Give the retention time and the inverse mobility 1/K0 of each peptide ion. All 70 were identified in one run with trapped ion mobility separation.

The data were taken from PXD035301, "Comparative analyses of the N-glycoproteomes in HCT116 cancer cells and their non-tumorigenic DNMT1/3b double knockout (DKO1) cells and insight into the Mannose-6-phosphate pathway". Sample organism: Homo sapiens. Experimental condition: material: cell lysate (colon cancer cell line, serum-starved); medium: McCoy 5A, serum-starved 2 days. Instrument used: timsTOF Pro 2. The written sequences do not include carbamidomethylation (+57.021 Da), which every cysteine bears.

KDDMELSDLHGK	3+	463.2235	13.2	0.775
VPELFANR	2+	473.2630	23.7	0.818
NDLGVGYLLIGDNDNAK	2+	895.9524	40.4	1.128
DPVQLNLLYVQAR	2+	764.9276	40.9	1.050
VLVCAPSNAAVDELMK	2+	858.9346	36.5	1.104
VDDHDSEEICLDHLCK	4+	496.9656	21.8	0.811
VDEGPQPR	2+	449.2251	5.8	0.776
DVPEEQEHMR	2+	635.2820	9.9	0.935
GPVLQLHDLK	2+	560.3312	22.0	0.932
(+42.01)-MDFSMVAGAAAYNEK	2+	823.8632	45.5	1.169
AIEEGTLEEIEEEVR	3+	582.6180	39.1	0.841
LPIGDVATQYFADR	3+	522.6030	38.6	0.831
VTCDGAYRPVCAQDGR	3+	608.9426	12.5	0.867
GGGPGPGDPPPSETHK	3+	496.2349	7.3	0.764
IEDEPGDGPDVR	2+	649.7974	14.9	0.932
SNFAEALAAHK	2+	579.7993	18.0	0.936
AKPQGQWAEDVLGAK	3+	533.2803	23.6	0.783
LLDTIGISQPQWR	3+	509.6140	37.2	0.825
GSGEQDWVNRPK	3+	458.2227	11.4	0.732
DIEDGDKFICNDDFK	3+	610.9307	29.4	0.829
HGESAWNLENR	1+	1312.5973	14.6	1.538
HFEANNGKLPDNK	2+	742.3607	10.0	1.006
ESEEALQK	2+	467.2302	5.3	0.816
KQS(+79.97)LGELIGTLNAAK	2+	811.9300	37.1	1.074
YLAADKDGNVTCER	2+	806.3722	12.0	1.053
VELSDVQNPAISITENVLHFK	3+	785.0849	50.0	0.998
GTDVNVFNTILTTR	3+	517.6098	41.3	0.815
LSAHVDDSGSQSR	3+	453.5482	7.4	0.728
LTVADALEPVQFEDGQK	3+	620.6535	39.4	0.893
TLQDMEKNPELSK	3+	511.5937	18.0	0.802
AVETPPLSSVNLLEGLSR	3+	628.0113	46.1	0.858
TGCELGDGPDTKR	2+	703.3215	8.6	1.004
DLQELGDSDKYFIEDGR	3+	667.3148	34.2	0.911
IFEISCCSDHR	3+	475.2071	18.2	0.750
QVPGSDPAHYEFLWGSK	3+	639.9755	33.8	0.852
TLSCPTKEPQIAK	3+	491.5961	14.0	0.732
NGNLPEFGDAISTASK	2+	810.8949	30.7	1.052
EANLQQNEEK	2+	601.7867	3.0	0.904
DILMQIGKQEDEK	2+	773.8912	25.2	1.092
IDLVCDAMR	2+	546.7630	27.1	0.877
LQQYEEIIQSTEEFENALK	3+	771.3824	49.5	1.027
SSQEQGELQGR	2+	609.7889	6.9	0.906
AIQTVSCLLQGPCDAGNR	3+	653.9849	32.7	0.906
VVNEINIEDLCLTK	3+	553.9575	38.4	0.834
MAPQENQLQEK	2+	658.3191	11.6	0.958
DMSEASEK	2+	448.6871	0.4	0.797
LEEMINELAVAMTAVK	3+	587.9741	49.9	0.878
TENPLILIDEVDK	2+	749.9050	43.4	1.026
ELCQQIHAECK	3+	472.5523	11.0	0.789
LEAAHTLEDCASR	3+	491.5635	14.5	0.783
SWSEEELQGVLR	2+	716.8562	34.8	0.998
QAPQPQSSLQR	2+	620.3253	10.6	0.937
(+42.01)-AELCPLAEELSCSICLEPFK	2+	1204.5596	52.8	1.398
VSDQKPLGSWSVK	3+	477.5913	19.5	0.763
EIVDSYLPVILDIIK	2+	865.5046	52.6	1.103
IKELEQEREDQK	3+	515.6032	5.4	0.767
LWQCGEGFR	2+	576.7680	22.6	0.914
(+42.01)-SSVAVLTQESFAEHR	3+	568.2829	34.6	0.816
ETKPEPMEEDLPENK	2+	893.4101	17.4	1.071
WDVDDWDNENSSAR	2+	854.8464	30.1	1.046
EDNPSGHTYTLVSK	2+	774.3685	14.7	1.048
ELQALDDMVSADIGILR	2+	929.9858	50.0	1.162
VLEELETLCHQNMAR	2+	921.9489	30.0	1.163
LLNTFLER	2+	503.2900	29.4	0.852
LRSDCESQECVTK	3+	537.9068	7.5	0.786
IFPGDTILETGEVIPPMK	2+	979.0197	48.3	1.198
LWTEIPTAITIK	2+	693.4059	41.7	0.988
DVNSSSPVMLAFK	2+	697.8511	36.6	0.988
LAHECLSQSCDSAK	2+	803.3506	8.8	1.039
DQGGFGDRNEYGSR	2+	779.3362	11.4	1.016